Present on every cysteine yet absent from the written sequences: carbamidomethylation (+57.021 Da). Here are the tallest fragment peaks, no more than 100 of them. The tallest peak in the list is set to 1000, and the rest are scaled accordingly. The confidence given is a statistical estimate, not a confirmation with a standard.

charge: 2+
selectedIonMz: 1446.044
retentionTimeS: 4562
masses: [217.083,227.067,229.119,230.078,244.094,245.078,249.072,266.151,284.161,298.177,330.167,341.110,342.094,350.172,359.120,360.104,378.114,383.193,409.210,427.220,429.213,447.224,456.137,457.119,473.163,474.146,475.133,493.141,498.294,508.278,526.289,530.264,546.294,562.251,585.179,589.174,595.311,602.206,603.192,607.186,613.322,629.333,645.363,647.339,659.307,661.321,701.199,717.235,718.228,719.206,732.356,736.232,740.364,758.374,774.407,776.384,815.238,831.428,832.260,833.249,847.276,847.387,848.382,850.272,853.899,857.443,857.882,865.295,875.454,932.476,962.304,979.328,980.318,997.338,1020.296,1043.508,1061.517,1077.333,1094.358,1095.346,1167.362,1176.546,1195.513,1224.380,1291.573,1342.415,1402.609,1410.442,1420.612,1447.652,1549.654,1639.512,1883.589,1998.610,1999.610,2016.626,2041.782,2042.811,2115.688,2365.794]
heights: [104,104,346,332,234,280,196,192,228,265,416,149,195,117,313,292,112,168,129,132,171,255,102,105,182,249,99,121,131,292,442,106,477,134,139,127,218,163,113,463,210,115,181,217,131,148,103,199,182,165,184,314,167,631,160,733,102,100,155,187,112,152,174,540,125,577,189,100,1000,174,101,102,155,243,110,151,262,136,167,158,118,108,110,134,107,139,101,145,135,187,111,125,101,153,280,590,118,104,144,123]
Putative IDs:
1. VETPVSYVGEDDEEDDDFNENDEDD: confident, 99%
PTMs: none | Chemical formula: C117H163N27O59 | Theoretical neutral mass: 2890.0584 Da | Intensity explained: 72% | Bonds covered: 20 of 24 | Protein: Transcription factor Dp-1 (TFDP1, Q14186) | Measured neutral mass: 2890.073 Da | Order not fixed by the main ion series: V1-E2
Matched peaks:
ion	m/z
internal ED-CO	217.083
internal ED-H2O	227.067
b2	229.119
internal ND	230.078
internal NE	244.094
internal ED	245.078
y2	249.072
internal PVS-H2O	266.151
internal PVS	284.161
internal TPV	298.177
b3	330.167
internal END-H2O	341.110
internal VSY	350.172
internal END	359.120
y3-H2O	360.104
y3	378.114
b4-H2O	409.210
b4	427.220
internal PVSY	447.224
internal NEND	473.163
internal NDED	474.146
y4-H2O	475.133
y4	493.141
a5	498.294
b5-H2O	508.278
b5	526.289
internal PVSYV	546.294
y5-H2O	589.174
b6-H2O	595.311
y5	607.186
b6	613.322
y6-NH3	719.206
y6	736.232
b7-H2O	758.374
b7	776.384
y7-H2O	832.260
y7-NH3	833.249
y7	850.272
b8-H2O	857.443
b8	875.454
b9	932.476
y8-H2O	979.328
y8-NH3	980.318
y8	997.338
b10-H2O	1043.508
b10	1061.517
y9-H2O	1094.358
y9-NH3	1095.346
b11	1176.546
b12	1291.573
y11	1342.415
b13-H2O	1402.609
b13	1420.612
b14	1549.654
y17-H2O	1998.610
y17-NH3	1999.610
y17	2016.626
y18	2115.688
y20	2365.794

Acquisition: Source species: Homo sapiens. The study maps ATR-dependent phosphorylation in human cells under replication stress induced by hydroxyurea. U2OS cells were SILAC-labelled and treated with hydroxyurea with or without the ATR inhibitor VE-821 for 2 h. Phosphopeptides were quantified in two biological experiments. Experimental condition: strain: U2OS; material: cells; time: 2 h; extract: TiO2 phosphopeptide enrichment; method: SILAC; Q Exactive; fraction: TiO2 round 2, SCX fraction 01. Fragmentation = HCD.